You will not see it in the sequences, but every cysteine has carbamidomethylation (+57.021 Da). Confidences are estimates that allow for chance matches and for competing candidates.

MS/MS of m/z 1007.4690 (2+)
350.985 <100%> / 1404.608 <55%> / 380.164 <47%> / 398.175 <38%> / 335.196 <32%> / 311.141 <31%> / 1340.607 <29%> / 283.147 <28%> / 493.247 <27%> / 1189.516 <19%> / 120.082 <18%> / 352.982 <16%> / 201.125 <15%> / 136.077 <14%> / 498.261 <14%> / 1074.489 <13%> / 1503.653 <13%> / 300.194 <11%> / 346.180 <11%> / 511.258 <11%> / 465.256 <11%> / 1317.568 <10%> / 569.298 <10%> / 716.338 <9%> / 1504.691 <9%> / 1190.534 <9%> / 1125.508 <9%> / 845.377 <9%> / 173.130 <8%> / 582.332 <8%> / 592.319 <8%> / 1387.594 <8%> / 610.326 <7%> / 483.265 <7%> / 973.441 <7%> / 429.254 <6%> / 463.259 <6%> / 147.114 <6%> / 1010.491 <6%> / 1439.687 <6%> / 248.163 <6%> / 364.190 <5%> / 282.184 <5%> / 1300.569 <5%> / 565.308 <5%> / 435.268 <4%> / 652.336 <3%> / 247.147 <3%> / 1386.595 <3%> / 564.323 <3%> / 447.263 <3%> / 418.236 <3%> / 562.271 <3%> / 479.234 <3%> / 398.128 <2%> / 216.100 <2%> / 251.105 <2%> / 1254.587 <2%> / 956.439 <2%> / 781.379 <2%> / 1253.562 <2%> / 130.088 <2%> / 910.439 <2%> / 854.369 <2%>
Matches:
* FYSLVSQDTQEM[+15.9949]AYSTK (99%)
Modifications: oxidation on M12 | Error: +9.8 ppm | Intensity explained: 72% | Source protein: General transcription and DNA repair factor IIH helicase/translocase subunit XPB (ERCC3, P19447) | Species: Homo sapiens | Observed mass: 2012.923 Da
Ions assigned: y1 147.11, y2 248.16, y3 335.20, y4 498.26, y5 569.30, y6 716.34, y7 845.38, y8 973.44, y9 1074.49, y10 1189.52, y11 1317.57, y12 1404.61, b2 311.14, b3 398.18, b4 511.26, b5 610.33, y1-17 130.09, y6-64 652.34, y7-64 781.38, y9-64 1010.49, y10-64 1125.51, y12-64 1340.61, y12-18 1386.60, y13-64 1439.69, b3-18 380.16, b4-18 493.25, b5-18 592.32, a2 283.15, a4 483.27, a5 582.33, int(SL-28) 173.13, int(SL) 201.13, int(SQ) 216.10, int(YS) 251.11, int(SLV-18) 282.18, int(SLV) 300.19, int(YSL-18) 346.18, int(YSL) 364.19, int(YSLV) 463.26, imm(F) 120.08, imm(Y) 136.08

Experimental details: The sample was sourced from Homo sapiens. Ions fragmented via HCD.